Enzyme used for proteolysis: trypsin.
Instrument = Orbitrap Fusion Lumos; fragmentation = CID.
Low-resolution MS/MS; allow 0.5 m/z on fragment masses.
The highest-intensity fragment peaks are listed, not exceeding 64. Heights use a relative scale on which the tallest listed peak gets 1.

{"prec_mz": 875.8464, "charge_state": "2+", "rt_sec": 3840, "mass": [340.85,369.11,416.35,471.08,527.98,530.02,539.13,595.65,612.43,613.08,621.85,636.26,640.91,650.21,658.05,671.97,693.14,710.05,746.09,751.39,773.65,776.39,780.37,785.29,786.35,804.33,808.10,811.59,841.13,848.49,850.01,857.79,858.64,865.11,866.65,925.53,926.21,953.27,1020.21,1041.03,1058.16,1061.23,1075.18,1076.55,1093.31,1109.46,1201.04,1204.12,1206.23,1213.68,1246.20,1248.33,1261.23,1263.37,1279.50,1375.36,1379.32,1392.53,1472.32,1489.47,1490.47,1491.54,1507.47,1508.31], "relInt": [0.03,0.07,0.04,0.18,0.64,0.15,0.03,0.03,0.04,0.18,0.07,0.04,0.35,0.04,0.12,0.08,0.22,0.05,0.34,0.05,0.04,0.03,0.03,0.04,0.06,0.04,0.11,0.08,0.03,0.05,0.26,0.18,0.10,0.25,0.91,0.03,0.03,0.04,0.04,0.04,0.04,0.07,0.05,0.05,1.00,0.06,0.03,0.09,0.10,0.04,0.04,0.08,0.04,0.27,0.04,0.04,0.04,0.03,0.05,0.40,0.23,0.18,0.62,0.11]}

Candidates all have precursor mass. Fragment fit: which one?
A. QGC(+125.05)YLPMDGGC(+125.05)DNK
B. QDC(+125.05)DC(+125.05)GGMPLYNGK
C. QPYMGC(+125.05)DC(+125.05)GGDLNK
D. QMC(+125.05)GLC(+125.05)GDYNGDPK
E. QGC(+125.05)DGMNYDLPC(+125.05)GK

Answer: D
The b and y ions that match come to 4 for A, 3 for B, 3 for C, 15 for D and 2 for E.

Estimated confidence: 0.99
Fragment matches: b3-17 = 471.08 | b4-17 = 527.98 | y5 = 530.02 | b5-17 = 640.91 | b5 = 658.05 | y6 = 693.14 | y12^2 = 746.09 | y7 = 808.10 | y13^2 = 811.59 | y8 = 865.11 | precursor-18^2 = 866.65 | b7-17 = 926.21 | b8-17 = 1041.03 | b8 = 1058.16 | y9-18 = 1075.18 | y9 = 1093.31 | b9-17 = 1204.12 | y10 = 1206.23 | y11 = 1263.37 | b11-17 = 1375.36 | b12-18 = 1489.47 | b12-18 isotope = 1490.47 | b12 = 1507.47 | b12 isotope = 1508.31